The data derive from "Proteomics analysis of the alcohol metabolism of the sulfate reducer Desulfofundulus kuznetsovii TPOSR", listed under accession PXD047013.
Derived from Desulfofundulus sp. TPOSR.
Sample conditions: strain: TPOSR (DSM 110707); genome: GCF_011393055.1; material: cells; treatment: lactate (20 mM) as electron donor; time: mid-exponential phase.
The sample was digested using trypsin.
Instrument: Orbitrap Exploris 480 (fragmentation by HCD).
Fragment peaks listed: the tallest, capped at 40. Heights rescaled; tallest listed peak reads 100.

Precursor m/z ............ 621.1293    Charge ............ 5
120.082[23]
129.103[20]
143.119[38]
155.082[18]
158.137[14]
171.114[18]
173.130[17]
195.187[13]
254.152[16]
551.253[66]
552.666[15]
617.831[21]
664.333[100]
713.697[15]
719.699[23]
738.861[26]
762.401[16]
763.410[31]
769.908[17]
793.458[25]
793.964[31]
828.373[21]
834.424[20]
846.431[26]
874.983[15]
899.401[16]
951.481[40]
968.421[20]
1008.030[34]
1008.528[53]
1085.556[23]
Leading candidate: MSHISTGGGASLEFLEGKVLPGVAVLMDTGK (confidence 90%)
Precursor mass error: +5.3 ppm; Bond coverage: 8 of 30; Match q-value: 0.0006; Measured neutral mass: 3100.610 Da
Annotated peaks:
120.082[23] Imm-F
129.103[20] y1-H2O
143.119[38] internal VA-CO
155.082[18] internal PG
158.137[14] unknown
171.114[18] internal VA
173.130[17] unknown
195.187[13] unknown
254.152[16] internal PGV
551.253[66] y5
552.666[15] unknown
617.831[21] unknown
664.333[100] y6
713.697[15] unknown
719.699[23] unknown
738.861[26] unknown
762.401[16] unknown
763.410[31] y7
769.908[17] unknown
793.458[25] unknown
793.964[31] unknown
828.373[21] b9
834.424[20] y8
846.431[26] unknown
874.983[15] unknown
899.401[16] b10
951.481[40] b19++
968.421[20] b11-H2O
1008.030[34] b20++
1008.528[53] b20++ 13C
1085.556[23] unknown